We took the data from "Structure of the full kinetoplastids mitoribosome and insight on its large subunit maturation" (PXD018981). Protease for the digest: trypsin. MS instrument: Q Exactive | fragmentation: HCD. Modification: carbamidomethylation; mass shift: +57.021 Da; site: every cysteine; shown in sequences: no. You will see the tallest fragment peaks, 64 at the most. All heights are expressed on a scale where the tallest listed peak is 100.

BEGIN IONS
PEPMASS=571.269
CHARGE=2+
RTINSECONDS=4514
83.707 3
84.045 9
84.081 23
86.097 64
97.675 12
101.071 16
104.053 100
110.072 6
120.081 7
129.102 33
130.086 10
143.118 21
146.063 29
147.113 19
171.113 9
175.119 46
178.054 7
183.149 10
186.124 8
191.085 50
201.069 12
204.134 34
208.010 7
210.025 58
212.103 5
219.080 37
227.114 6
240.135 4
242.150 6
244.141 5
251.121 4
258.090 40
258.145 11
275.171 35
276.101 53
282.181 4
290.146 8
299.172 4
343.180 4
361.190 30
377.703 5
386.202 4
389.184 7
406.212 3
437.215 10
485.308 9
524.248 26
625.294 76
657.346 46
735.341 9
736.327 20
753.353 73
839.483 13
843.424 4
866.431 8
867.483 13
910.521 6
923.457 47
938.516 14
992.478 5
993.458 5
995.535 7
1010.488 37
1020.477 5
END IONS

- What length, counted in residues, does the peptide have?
  Peptide length = 10 residues.

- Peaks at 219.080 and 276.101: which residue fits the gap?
  The residue mass of glycine (G) is 57.021, which matches the gap of 57.021.

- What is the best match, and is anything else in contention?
  MSGLQTSFDR
Assignment confidence: 99%

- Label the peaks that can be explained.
  immonium M 104.053
y5 625.294
y6 753.353
immonium L/I 86.097
b3 276.101
a2 191.085
y8 923.457
y1 175.119
b3-18 258.090
y9 1010.488
b2 219.080
a4 361.190
y4 524.248
GL-28 internal 143.118
y6-17 736.327
immonium Q 101.071
b2-18 201.069
SGL internal 258.145
y3 437.215
GL internal 171.113
y6-18 735.341
immonium Q-17 84.045
y7 866.431
y2 290.146
immonium F 120.081
b4 389.184
LQ internal 242.150
y9-18 992.478
y9-17 993.458
SGL-18 internal 240.135
SGLQ internal 386.202
GLQ internal 299.172
Further peaks fit a co-eluting peptide: SRIWNPIAGK, charge 2, m/z 571.33; its peaks: y1 147.113, y2 204.134, b2 244.141, y3 275.171, y5 485.308, b5 657.346, b7 867.483, b8 938.516